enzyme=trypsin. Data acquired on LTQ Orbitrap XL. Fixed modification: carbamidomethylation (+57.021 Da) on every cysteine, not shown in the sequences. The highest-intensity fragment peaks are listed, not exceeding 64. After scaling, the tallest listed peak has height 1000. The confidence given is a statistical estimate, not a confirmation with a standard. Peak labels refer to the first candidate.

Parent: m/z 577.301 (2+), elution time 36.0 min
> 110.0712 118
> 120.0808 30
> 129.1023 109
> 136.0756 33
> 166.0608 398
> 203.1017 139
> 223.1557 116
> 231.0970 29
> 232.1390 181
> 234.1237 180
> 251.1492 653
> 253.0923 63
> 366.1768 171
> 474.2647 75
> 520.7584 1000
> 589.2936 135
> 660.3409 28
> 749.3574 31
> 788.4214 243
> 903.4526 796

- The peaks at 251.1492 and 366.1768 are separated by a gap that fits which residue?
  The gap equals 115.0276 and corresponds to aspartate (D), which has a residue mass of 115.0269.

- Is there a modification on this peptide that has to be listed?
  The answer is no.

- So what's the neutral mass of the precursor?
  Evaluating 2 × (m/z − 1.00728) gives 1152.587 Da.

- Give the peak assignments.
  232.1390 [y2]; 474.2647 [y4]; 589.2936 [y5]; 788.4214 [y7]; 903.4526 [y8]; 520.7584 [y9++]; 251.1492 [b2]; 366.1768 [b3]; 223.1557 [a2]; 253.0923 [HD internal]; 110.0712 [Imm-H]

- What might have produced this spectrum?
  IHDAKDLEGR (secure)

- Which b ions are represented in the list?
  b2 and b3.

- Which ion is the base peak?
  The peak at m/z 520.7584 belongs to y9++, i.e. the last 9 residues (HDAKDLEGR), charge 2+.

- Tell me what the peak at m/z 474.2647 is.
  The peak at m/z 474.2647 comes from y4, that is, the last 4 residues (LEGR), charge 1+.